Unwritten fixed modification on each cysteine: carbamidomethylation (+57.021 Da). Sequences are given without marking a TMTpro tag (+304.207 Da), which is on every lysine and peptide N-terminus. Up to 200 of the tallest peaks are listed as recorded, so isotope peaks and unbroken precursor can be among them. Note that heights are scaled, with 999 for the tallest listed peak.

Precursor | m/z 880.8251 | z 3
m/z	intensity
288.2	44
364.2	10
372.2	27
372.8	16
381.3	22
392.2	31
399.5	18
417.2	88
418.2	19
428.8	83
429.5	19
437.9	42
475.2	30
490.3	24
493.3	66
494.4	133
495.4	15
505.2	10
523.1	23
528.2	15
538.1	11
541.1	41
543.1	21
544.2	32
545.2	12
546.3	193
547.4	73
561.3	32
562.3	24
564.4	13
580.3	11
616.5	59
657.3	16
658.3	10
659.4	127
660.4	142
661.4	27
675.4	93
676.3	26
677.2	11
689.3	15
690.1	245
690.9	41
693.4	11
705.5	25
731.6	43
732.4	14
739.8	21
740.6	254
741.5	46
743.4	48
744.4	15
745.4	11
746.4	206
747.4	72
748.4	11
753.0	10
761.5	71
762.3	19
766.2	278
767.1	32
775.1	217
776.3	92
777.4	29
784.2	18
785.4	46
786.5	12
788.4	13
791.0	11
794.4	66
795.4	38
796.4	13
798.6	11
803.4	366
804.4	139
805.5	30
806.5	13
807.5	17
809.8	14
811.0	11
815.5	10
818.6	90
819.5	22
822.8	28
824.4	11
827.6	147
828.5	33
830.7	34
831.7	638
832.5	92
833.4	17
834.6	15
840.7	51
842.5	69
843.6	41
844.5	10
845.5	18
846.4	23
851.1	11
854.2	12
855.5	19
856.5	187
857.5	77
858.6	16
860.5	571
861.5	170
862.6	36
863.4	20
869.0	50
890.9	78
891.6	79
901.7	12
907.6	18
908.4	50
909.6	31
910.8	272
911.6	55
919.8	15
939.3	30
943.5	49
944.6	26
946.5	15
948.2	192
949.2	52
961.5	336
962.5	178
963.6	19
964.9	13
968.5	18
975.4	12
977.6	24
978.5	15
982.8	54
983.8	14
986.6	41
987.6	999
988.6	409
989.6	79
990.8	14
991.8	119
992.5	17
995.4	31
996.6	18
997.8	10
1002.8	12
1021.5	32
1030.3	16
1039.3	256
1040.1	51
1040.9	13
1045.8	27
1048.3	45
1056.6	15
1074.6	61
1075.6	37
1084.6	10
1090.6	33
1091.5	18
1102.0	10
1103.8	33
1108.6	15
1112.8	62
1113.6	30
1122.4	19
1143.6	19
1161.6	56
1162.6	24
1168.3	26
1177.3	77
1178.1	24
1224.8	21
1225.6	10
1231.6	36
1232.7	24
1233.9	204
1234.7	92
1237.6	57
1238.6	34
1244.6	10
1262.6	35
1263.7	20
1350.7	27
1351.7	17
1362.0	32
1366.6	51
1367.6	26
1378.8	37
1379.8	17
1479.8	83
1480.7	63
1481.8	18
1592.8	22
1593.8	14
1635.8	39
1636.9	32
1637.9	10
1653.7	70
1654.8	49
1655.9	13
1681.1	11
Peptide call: GQAVTLLPFFTSLTGGSLEELR, probability 99%
Molecular formula: C114[13C]7H195N27[15N]2O36 | Calculated monoisotopic mass: 2639.4495 Da | Matched intensity: 64% | Bond coverage: 18 of 21 | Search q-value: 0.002 | Organism: Homo sapiens
Peaks accounted for: b7 987.6, b13-H2O(2+) 831.7, y8 860.5, b7 isotope 988.6, y7 803.4, y9 961.5, b15-H2O(2+) 910.8, b18-H2O(2+) 1039.3, b11(2+) 740.6, b10(2+) 690.1, b12-H2O(2+) 775.1, y6 746.4, b21(2+) 1233.9, y4 546.3, b16(2+) 948.2, b6-H2O 856.5, y9 isotope 962.5, y8 isotope 861.5, y15(2+) 827.6, b4 660.4, y7 isotope 804.4, b7(2+) 494.4, y5 659.4, b17(2+) 991.8, y15-H2O(2+) 818.6, y3 417.2, b11 1479.8, y4 isotope 547.4, y6 isotope 747.4, b5 761.5, y8-H2O 842.5, b11 isotope 1480.7, y10 1074.6, y11 1161.6, y9-H2O 943.5, b5-H2O 743.4, y7-H2O 785.4, y2 288.2, y8-H2O isotope 843.6, y10 isotope 1075.6, b10 1378.8, y12 1262.6, b3 561.3, b4 isotope 661.4, y9-H2O isotope 944.6, y13(2+) 705.5, b2 490.3, y11 isotope 1162.6, y12 isotope 1263.7, y3 isotope 418.2, b5 isotope 762.3, b10 isotope 1379.8, b5-H2O isotope 744.4, y7-H2O isotope 786.5

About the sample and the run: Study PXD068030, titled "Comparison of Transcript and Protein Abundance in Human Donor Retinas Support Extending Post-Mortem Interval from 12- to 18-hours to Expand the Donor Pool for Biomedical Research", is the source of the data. organism=Homo sapiens. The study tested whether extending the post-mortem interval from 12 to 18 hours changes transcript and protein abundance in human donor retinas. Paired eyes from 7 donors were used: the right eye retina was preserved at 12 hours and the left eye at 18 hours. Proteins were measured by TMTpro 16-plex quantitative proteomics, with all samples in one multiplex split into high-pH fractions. Protein cleavage by trypsin. Data were collected with CID fragmentation on Orbitrap Eclipse. Fragment masses are of low resolution, good to about 0.5 m/z.